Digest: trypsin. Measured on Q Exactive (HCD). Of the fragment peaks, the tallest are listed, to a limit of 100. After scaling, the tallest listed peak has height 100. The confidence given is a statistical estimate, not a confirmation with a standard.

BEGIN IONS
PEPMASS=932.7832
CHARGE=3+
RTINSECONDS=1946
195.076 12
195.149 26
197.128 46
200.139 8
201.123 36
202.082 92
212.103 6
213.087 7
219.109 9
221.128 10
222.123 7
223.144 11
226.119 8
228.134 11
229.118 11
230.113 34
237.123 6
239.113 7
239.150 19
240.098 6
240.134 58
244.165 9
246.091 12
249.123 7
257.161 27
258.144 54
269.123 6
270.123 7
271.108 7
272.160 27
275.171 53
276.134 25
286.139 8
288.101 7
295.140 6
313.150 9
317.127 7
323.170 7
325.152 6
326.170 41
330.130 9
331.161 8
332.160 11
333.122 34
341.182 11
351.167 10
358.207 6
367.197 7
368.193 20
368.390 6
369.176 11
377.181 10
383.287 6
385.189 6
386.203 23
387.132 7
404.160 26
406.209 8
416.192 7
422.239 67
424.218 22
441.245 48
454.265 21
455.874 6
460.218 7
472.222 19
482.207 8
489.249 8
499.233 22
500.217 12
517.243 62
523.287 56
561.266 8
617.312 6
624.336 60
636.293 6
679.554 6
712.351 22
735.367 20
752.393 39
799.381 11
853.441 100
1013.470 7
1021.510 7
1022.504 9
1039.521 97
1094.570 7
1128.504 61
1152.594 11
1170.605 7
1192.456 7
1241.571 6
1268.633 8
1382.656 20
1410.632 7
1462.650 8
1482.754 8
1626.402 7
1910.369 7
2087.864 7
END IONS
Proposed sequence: ALSNMPVEKEESVDDIWTQTTFQK (confidence 99%)
Modified residues: none | Formula: C122H190N30O43S | Calculated mass: 2795.3324 Da | Error: -1.6 ppm | Cleavages seen: 12 of 23 | Precursor neutral mass: 2795.328 Da | Residues whose order the peaks leave open: A1-S3, P6-V13, Q23-K24
Peak labels: 197.128 [int PV] | 201.123 [int LS] | 202.082 [int SN] | 212.103 [int TQ-H2O] | 221.128 [int TF-CO] | 229.118 [int VE] | 230.113 [int TQ] | 244.165 [a3+] | 246.091 [int NM] | 249.123 [int TF] | 257.161 [y2-H2O+] | 258.144 [y2-NH3+] | 272.160 [b3+] | 275.171 [y2+] | 276.134 [int FQ] | 313.150 [int TQT-H2O] | 326.170 [int PVE] | 330.130 [int VDD] | 331.161 [int TQT] | 333.122 [int SNM] | 358.207 [a4+] | 368.193 [b4-H2O+] | 369.176 [b4-NH3+] | 377.181 [int TFQ] | 386.203 [b4+] | 416.192 [int WTQ] | 422.239 [y3+] | 454.265 [int PVEK] | 489.249 [a5+] | 499.233 [b5-H2O+] | 500.217 [b5-NH3+] | 517.243 [b5+] | 523.287 [y4+] | 624.336 [y5+] | 712.351 [int PVEKEE] | 735.367 [y6-NH3+] | 752.393 [y6+] | 853.441 [y7+] | 1021.510 [y8-H2O+] | 1039.521 [y8+] | 1152.594 [y9+] | 1382.656 [y11+]